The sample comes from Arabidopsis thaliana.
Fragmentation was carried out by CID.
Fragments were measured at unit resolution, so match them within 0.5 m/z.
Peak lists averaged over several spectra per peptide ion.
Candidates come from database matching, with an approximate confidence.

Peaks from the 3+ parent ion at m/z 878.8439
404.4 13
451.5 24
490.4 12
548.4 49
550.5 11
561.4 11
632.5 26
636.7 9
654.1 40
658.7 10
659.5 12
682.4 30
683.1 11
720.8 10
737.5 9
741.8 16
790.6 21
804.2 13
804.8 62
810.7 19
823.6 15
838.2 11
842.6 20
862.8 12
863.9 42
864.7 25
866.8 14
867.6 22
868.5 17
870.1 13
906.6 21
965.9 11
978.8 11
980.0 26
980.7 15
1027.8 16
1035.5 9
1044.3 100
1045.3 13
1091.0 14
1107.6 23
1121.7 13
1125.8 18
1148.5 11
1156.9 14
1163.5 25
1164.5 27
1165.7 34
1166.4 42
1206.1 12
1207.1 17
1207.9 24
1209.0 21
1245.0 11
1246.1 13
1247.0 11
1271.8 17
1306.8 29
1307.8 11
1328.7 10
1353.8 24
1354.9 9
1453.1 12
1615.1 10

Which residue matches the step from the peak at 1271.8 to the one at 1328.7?
Observed difference: 56.9. Matching residue: glycine (G). Residue mass: 57.0.

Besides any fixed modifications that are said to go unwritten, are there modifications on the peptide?
Yes. Present: an iTRAQ 8-plex tag on the N-terminus, an iTRAQ 8-plex tag on K1 and an iTRAQ 8-plex tag on K16.

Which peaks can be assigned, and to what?
y(1) +K[+304.2054] (451.5); y(2) +P (548.4); y(4) +FQ (823.6); y(6) +FG (1027.8); y(8) +PF (1271.8); y(8)^2+ (636.7); y(9) +G (1328.7); b(1) +[+304.2054]-K[+304.2054] (737.5); b(3)^2+ +LE (490.4); b(5) +AA (1121.7); b(5)^2+ (561.4); b(7) +GQ (1306.8); b(7)^2+ (654.1); b(8)^2+ +G (682.4); b(10)^2+ +PF (804.8); b(12)^2+ +FG (906.6); b(13)^2+ +F (980.0); b(14)^2+ +Q (1044.3); y(3)-NH3 (659.5); b(7) iso1 (1307.8)

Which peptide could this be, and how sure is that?
[+304.2054]-K[+304.2054]LEAAGQGPFFGFQPK[+304.2054] (99%)

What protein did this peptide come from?
Light-harvesting complex-like protein OHP2, chloroplastic (OHP2, Q9FEC1), residues 113 to 128.

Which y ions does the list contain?
y1, y2, y4, y6, y8 and y9.

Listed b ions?
b1, b3, b5, b7, b8, b10, b12, b13 and b14.

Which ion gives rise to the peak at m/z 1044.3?
m/z 1044.3 is identified as b(14)^2+, representing the first 14 residues (KLEAAGQGPFFGFQ), charge 2+.